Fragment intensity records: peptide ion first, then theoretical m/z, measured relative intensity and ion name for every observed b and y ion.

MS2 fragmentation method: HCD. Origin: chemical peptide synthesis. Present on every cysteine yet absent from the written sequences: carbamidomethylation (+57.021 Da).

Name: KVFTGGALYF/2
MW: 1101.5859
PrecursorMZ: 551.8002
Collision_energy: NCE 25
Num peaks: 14
166.086 55 y1
329.150 41 y2
331.187 1 b7²⁺
375.239 3 b3
387.729 3 b8²⁺
442.234 1 y3
469.261 2 b9²⁺
476.287 2 b4
590.330 2 b6
661.367 20 b7
728.361 1 y7
774.451 100 b8
875.430 1 y8
937.514 55 b9

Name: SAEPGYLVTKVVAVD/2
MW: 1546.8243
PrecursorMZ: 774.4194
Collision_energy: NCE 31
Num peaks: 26
134.045 10 y1
159.076 100 b2
233.113 84 y2
288.119 50 b3
304.150 19 y3
415.753 5 y8²⁺
442.193 9 b5
573.314 7 b11²⁺
605.257 34 b6
622.848 5 b12²⁺
630.382 19 y6
630.864 70 y12²⁺
658.366 10 b13²⁺
718.341 31 b7
731.430 48 y7
817.409 21 b8
830.498 60 y8
918.457 11 b9
943.582 31 y9
1046.552 7 b10
1106.646 8 y10
1145.620 37 b11
1163.667 12 y11
1244.688 26 b12
1260.720 40 y12
1315.726 24 b13

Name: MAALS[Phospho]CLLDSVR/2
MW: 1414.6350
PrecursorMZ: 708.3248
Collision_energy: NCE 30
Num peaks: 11
175.119 32 y1
203.085 68 b2
274.122 100 b3
361.219 33 y3
476.246 56 y4
589.330 55 y5
607.286 18 y10²⁺
702.414 22 y6
862.445 31 y7
1029.443 67 y8
1213.565 22 y10